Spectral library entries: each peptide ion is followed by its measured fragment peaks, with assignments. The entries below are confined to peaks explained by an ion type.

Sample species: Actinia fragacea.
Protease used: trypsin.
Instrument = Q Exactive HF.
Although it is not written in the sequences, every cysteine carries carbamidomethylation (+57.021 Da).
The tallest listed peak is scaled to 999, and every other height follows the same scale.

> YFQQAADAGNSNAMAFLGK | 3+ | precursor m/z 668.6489
101.071   411 Q immonium, 104.053   431 M immonium,
120.081   762 F immonium, 129.102   478 y1-H2O,
130.086   186 y1-NH3, 136.075   999 Y immonium,
147.113   703 y1, 204.134   569 y2,
258.108   156 AAD internal, 283.143   386 a2,
311.136   493 b2, 317.218   554 y3,
439.195   212 b3, 464.285   320 y4,
535.323   303 y5, 638.290   233 b5,
666.361   448 y6, 737.396   324 y7,
824.349   228 b7, 851.449   210 y8,
938.471   187 y9, 1109.531   173 y11
Confidence in the match: 99%

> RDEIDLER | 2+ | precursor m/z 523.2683
102.055   177 E immonium, 112.087   156 R-NH3 immonium,
157.108   73 y1-H2O, 158.092   151 y1-NH3,
175.119   999 y1, 287.134   102 y2-NH3,
401.175   114 b3, 417.245   523 y3,
514.257   83 b4, 514.752   423 p-NH3²⁺,
612.260   72 b5-NH3, 629.287   575 b5,
645.352   108 y5, 742.365   135 b6,
774.393   126 y6, 843.417   86 a7,
871.416   203 b7, 872.406   84 y7-NH3,
889.426   162 y7
Confidence in the match: 99%

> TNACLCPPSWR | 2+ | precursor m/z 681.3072
133.043   76 C(cam) immonium, 175.118   87 y1,
199.071   79 b2-NH3, 216.097   444 b2,
232.074   73 AC internal, 246.126   39 CL-CO internal,
269.124   42 b3-H2O, 274.121   57 CL internal,
287.134   251 b3, 430.138   53 b4-NH3,
447.165   81 b4, 545.281   102 y4,
560.250   44 b5, 625.307   64 y5-NH3,
642.333   999 y5, 802.364   582 y6,
915.448   370 y7, 1075.478   326 y8,
1146.515   314 y9
Confidence in the match: 99%

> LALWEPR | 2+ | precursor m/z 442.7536
102.055   95 E immonium, 157.133   926 a2,
158.092   94 y1-NH3, 159.091   276 W immonium,
175.119   405 y1, 185.128   689 b2,
255.145   176 y2-NH3, 272.171   940 y2,
350.692   104 y5²⁺, 401.214   315 y3,
587.292   999 y4, 700.376   863 y5,
771.413   526 y6
Confidence in the match: 99%

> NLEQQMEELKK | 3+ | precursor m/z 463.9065
101.071   235 Q immonium, 102.055   341 E immonium,
104.053   223 M immonium, 129.102   999 y1-H2O,
130.086   304 y1-NH3, 147.112   541 y1,
200.139   767 a2, 211.107   62 b2-NH3,
228.134   194 b2, 240.097   316 EQ-H2O internal,
241.081   71 EE-H2O internal, 242.185   154 LK internal,
257.123   82 QQ internal, 258.108   82 EQ internal,
259.092   81 EE internal, 275.207   240 y2,
388.290   164 y3, 389.211   70 y6²⁺,
390.131   66 MEE internal, 444.726   121 y7-NH3²⁺,
499.321   66 y4-H2O, 508.265   142 y8-H2O²⁺,
508.757   287 y8-NH3²⁺, 517.332   222 y4,
572.783   181 y9-H2O²⁺, 628.364   98 y5-H2O,
646.374   345 y5, 777.414   313 y6,
888.449   164 y7-NH3, 905.473   150 y7
Confidence in the match: 99%

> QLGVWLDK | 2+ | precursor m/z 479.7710
101.071   150 a1, 129.102   999 y1-H2O,
130.086   260 y1-NH3, 147.112   546 y1,
159.092   320 W immonium, 214.155   302 a2,
224.139   95 b2-H2O, 225.123   119 b2-NH3,
242.149   69 b2, 262.139   540 y2,
343.177   225 GVW internal, 375.223   308 y3,
380.230   104 b4-H2O, 381.211   80 b4-NH3,
415.196   87 WLD internal, 470.765   554 p-H2O²⁺,
561.302   683 y4, 566.304   84 b5-H2O,
660.369   86 y5, 679.391   78 b6-H2O,
717.392   576 y6, 794.415   135 b7-H2O
Confidence in the match: 99%